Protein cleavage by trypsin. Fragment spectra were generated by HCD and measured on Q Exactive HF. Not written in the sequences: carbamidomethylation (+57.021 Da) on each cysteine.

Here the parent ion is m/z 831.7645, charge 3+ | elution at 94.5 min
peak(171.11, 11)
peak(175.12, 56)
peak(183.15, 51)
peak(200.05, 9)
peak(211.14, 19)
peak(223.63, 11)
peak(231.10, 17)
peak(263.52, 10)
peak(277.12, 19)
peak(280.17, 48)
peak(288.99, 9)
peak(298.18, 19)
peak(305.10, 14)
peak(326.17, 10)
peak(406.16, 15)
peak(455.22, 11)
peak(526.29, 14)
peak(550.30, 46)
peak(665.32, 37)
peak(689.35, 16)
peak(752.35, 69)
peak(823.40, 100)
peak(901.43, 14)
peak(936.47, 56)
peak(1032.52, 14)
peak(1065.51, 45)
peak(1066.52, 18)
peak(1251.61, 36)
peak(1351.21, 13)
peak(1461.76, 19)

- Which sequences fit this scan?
  GIFEELTEIPISVELASDFLDR [99%]

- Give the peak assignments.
  * 175.12 = y(1)
* 550.30 = y(4)
* 665.32 = y(5)
* 752.35 = y(6)
* 823.40 = y(7)
* 936.47 = y(8)
* 1065.51 = y(9)
* 1251.61 = y(11)
* 1461.76 = y(13)
* 171.11 = b(2)
* 689.35 = b(6)
* 1032.52 = b(9)
* 901.43 = b(8)-H2O
* 183.15 = int IP-CO
* 211.14 = int IP
* 231.10 = int TE
* 277.12 = int FE
* 280.17 = int PIS-H2O
* 298.18 = int PIS
* 406.16 = int FEE
* 526.29 = int PISVE

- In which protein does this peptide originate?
  glutamine--fructose-6-phosphate transaminase (isomerizing) (SMACR_00314, A0A8S9A5X9), residues 404 to 425.